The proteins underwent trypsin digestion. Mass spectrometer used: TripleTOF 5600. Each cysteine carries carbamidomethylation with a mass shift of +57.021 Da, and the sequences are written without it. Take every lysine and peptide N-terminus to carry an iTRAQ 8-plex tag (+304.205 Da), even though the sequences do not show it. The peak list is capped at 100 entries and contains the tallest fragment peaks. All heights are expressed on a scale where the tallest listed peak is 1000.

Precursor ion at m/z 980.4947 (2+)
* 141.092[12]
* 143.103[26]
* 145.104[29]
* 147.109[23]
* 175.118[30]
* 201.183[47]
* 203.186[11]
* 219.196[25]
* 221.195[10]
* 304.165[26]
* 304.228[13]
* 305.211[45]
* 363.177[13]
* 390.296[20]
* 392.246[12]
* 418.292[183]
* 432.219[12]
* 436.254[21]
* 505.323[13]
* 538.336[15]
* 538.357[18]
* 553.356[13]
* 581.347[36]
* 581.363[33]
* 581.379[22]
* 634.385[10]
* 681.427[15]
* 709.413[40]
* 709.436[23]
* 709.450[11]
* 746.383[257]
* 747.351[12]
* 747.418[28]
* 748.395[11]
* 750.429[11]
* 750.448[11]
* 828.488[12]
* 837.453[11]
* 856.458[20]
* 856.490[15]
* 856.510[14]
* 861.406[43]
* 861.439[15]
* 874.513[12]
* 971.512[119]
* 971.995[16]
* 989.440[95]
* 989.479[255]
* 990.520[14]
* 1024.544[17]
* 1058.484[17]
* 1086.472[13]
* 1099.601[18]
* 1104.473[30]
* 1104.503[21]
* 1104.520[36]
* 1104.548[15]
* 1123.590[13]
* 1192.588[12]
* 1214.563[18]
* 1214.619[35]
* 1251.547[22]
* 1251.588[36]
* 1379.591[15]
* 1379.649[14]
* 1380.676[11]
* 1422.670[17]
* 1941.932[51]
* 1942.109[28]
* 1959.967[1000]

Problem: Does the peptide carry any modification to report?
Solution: Yes, deamidation on N5 and deamidation on N8.

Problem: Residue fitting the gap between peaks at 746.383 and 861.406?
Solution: The peaks are 115.023 apart, matching asparagine (N) with deamidation with residue mass 115.027.

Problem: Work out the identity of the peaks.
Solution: 175.12 (y1 +R), 304.17 (y2 +E), 432.22 (y3 +Q), 746.38 (y6 +SNI), 861.41 (y7 +N(+0.98)), 989.48 (y9 +GA), 1104.50 (y10 +N(+0.98)), 1251.55 (y11 +F), 418.29 (b1 +I), 581.36 (b2 +Y), 709.41 (b3 +Q), 856.49 (b4 +F), 971.51 (b5 +N(+0.98)), 1214.62 (b8 +GAN(+0.98)), 1086.47 (y10-H2O), 390.30 (a1), 553.36 (a2), 681.43 (a3), 828.49 (a4), 972.00 (p-NH3++), 1959.97 (p), 305.21 (intact tag)

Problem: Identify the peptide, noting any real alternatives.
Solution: IYQFN(+0.98)GAN(+0.98)SNIQER
Match probability: 98%

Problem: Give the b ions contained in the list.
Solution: b1, b2, b3, b4, b5 and b8.

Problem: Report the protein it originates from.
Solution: HP domain-containing protein (Ahy_A03g015563, A0A445E0T2), residues 176 to 189; the same sequence is also encoded elsewhere (other genes: 3).